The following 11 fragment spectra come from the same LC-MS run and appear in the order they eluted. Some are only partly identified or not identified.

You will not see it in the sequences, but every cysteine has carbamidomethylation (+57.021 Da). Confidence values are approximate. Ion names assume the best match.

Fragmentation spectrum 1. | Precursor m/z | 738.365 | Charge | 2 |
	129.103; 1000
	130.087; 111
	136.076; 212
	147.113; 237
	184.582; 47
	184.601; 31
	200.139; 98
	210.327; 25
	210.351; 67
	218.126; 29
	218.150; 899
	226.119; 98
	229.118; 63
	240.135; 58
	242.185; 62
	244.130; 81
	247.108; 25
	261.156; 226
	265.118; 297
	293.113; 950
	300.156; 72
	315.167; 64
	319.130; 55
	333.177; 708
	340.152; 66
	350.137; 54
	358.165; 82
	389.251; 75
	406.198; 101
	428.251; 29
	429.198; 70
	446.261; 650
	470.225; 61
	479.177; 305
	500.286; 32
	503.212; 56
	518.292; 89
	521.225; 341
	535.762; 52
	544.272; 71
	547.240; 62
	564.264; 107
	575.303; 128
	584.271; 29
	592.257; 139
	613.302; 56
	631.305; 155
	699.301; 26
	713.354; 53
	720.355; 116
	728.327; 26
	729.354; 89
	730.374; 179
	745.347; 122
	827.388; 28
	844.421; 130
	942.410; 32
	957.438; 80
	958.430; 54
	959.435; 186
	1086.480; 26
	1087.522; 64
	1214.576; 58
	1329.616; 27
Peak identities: nothing assigned
Interpretation: no peptide assigned

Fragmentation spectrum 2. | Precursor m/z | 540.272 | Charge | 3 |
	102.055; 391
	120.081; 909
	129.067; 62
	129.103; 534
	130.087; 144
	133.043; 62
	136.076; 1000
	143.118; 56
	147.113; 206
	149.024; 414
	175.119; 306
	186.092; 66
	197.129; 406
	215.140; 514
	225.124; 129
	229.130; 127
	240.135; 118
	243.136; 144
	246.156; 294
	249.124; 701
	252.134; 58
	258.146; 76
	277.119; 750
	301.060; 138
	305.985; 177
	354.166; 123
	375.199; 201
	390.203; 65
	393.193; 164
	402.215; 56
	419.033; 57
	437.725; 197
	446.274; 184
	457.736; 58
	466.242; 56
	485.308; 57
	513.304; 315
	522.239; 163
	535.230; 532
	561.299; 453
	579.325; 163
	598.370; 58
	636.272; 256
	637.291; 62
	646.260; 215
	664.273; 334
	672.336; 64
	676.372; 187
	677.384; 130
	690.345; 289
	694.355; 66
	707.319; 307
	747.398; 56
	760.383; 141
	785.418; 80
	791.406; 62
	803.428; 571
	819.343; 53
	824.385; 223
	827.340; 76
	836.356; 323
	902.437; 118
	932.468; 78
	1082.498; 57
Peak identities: nothing assigned
Interpretation: no confident match

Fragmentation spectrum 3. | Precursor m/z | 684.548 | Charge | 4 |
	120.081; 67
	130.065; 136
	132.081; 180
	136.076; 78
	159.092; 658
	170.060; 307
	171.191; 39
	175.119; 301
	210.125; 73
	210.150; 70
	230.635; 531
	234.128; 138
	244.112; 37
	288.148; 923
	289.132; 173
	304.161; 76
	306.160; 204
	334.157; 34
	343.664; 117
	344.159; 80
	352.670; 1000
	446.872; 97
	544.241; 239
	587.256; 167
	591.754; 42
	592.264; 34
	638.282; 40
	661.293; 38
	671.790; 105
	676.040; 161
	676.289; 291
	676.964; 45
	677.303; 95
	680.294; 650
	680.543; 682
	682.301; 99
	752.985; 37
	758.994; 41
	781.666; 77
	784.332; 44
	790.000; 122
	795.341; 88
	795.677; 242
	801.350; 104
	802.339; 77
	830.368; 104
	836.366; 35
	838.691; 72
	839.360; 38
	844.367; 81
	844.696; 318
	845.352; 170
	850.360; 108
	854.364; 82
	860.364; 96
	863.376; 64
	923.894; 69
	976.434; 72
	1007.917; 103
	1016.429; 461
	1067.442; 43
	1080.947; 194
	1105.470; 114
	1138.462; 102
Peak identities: nothing assigned
Interpretation: unknown

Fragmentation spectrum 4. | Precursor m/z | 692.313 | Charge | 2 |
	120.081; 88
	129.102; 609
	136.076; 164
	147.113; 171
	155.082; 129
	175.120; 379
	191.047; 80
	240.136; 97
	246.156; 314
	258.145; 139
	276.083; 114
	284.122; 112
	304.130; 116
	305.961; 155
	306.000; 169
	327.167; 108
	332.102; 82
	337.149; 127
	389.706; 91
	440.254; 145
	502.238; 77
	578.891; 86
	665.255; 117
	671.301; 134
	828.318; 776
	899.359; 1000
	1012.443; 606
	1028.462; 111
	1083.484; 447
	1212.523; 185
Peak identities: nothing assigned
Interpretation: no peptide assigned

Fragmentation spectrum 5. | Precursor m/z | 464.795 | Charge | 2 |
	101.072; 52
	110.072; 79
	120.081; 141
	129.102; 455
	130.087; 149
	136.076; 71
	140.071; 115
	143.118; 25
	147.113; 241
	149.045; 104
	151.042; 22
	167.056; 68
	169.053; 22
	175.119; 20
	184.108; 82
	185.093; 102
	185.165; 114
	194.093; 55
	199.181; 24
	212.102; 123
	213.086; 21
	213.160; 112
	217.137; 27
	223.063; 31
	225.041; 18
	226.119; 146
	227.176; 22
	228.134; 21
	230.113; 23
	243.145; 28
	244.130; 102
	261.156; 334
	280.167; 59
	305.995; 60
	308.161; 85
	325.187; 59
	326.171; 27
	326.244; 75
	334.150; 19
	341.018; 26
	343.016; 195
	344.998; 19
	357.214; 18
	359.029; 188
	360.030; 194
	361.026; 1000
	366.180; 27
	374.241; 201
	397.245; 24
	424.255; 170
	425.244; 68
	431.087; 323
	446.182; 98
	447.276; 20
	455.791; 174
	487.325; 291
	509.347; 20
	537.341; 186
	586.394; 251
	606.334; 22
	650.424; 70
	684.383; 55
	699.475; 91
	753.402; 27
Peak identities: 101.072 a1, 129.102 y1-H2O, 130.087 y1-NH3, 147.113 y1, 212.102 b2-H2O, 213.086 b2-NH3, 230.113 b2, 243.145 y2-H2O, 244.130 y2-NH3, 261.156 y2, 325.187 b3-H2O, 326.171 b3-NH3, 326.244 IVL internal, 357.214 y3-NH3, 374.241 y3, 424.255 b4-H2O, 425.244 b4-NH3, 455.791 prec-H2O^2, 487.325 y4, 537.341 b5-H2O, 586.394 y5, 650.424 b6-H2O, 699.475 y6
Interpretation: QTIVLLNK
Reliability: high, 99%
Lower-ranked matches: n/a
Monoisotopic mass: 927.5753 Da
Intensity explained: 45%

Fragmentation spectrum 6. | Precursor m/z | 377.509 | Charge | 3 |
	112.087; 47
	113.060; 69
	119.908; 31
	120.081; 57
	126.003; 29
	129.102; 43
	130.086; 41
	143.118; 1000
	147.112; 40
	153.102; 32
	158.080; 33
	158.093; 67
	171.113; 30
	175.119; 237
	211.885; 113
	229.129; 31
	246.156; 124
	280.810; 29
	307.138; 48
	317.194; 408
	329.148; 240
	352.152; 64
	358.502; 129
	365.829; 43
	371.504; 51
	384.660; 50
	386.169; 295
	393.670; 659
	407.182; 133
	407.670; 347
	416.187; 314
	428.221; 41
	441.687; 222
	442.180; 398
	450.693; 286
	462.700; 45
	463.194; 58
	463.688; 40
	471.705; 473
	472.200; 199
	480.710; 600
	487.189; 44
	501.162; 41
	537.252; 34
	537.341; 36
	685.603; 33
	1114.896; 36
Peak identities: nothing assigned
Interpretation: no peptide assigned

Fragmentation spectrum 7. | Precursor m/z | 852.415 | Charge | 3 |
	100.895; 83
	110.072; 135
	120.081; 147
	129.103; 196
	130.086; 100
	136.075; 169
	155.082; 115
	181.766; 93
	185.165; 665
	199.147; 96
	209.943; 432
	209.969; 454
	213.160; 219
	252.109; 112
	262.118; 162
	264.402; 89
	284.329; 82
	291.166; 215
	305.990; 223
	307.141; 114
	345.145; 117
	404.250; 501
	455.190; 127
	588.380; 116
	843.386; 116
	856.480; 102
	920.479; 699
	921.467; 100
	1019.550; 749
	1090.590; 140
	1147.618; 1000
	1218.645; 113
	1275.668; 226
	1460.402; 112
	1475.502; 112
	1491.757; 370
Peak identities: nothing assigned
Interpretation: no peptide assigned

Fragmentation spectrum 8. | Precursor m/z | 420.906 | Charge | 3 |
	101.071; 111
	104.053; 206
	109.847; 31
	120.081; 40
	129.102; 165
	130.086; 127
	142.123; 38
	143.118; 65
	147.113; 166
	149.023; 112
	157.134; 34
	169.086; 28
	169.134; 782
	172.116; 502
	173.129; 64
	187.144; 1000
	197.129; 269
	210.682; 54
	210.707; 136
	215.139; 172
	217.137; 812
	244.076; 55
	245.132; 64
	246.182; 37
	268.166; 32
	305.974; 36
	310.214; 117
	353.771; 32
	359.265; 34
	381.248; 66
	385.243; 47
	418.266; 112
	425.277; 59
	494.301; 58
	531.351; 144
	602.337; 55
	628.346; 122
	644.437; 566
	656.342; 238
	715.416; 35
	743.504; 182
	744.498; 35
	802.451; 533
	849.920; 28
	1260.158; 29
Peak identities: nothing assigned
Interpretation: none found

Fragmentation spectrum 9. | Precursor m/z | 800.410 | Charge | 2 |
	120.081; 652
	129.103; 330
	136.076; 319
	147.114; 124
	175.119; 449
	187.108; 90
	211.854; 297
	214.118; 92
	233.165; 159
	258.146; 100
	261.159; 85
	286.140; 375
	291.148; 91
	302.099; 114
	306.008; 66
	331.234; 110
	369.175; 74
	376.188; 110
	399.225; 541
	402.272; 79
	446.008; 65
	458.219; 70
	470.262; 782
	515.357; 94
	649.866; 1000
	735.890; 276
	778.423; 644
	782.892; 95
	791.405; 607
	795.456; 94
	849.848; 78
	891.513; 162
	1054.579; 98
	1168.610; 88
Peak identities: nothing assigned
Interpretation: unidentified

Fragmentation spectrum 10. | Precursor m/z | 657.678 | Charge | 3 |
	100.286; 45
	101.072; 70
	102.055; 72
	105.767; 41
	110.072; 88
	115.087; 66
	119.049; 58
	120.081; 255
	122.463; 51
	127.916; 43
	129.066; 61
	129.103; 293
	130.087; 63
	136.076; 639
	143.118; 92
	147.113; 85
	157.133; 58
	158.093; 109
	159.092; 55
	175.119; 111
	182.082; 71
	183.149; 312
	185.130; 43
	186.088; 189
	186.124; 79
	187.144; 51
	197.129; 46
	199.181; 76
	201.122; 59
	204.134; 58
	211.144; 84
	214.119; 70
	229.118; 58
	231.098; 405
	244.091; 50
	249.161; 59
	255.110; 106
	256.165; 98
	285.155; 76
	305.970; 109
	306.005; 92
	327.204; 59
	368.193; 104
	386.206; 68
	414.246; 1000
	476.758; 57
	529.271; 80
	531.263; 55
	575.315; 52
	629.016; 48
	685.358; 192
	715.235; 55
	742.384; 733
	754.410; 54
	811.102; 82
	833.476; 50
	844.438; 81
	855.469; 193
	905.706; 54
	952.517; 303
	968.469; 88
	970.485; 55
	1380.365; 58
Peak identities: 102.055 imm. E, 136.076 imm. Y, 158.093 a2, 175.119 y1, 183.149 PI-CO internal, 186.088 b2, 201.122 SI internal, 211.144 PI internal, 214.119 GGV internal, 229.118 LD internal, 255.110 b3-H2O, 327.204 IGGV internal, 368.193 b4-H2O, 386.206 b4, 414.246 y4, 476.758 y10^2, 529.271 y5, 531.263 b5-H2O, 685.358 y7, 742.384 y8, 855.469 y9, 952.517 y10
Interpretation: NASIYILDEPIGGVDPAAR
Reliability: high, 99%
Lower-ranked matches: n/a
Monoisotopic mass: 1970.0109 Da
Intensity explained: 58%

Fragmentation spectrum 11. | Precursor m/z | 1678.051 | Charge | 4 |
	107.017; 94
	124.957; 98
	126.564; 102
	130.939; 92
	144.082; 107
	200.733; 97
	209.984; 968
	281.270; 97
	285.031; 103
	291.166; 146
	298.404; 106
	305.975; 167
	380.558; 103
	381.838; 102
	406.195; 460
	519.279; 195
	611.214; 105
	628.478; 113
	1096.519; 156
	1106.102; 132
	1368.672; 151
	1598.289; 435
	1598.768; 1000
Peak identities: nothing assigned
Interpretation: no peptide assigned

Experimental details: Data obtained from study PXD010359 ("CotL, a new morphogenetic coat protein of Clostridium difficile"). The biological material was derived from Clostridioides difficile 630. The study characterises CotL, a spore coat protein of Clostridioides difficile needed for assembly of the spore coat and exosporium. Shotgun proteomics of purified spores was used to identify spore proteins. Only one run, from strain 630 spores, is deposited here. For digestion, trypsin was used. Run on Q Exactive HF, fragmented with HCD.